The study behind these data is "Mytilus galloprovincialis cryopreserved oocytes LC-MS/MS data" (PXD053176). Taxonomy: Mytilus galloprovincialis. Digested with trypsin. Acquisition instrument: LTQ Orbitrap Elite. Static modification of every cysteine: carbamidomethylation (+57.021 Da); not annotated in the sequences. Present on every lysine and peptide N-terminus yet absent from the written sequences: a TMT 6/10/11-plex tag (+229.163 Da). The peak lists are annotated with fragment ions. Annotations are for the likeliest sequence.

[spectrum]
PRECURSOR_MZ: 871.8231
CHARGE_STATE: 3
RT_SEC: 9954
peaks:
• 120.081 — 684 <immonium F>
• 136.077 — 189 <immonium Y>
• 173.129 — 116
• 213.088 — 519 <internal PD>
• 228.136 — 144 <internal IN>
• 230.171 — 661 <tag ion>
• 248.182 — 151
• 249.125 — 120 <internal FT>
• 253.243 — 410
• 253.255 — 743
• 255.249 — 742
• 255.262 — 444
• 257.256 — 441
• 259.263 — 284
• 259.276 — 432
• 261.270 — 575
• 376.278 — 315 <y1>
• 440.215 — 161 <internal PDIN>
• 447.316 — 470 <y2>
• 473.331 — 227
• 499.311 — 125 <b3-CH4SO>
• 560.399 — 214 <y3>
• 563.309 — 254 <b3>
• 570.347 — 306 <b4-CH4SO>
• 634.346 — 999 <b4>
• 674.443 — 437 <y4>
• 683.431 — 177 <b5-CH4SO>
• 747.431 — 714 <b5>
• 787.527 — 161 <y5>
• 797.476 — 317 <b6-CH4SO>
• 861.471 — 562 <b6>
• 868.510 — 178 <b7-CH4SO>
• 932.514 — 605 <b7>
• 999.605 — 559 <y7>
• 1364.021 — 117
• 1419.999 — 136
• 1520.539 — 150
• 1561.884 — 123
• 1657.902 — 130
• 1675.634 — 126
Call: M(ox)SVAINAFTVTAYPDINIAK (0.99)
PTMs: oxidation on M1
Formula: C113[13C]8H195N25[15N]2O34S
Calculated monoisotopic mass: 2612.4290 Da
Mass error: +7.1 ppm
Explained intensity: 62%
Protein: Vitellogenin (MGAL_10B083961, A0A8B6F3S5)
Residues: 449-468
Protein's organism: Mytilus galloprovincialis
Order not fixed by the main ion series: M1-V3, F8-Y13, P14-D15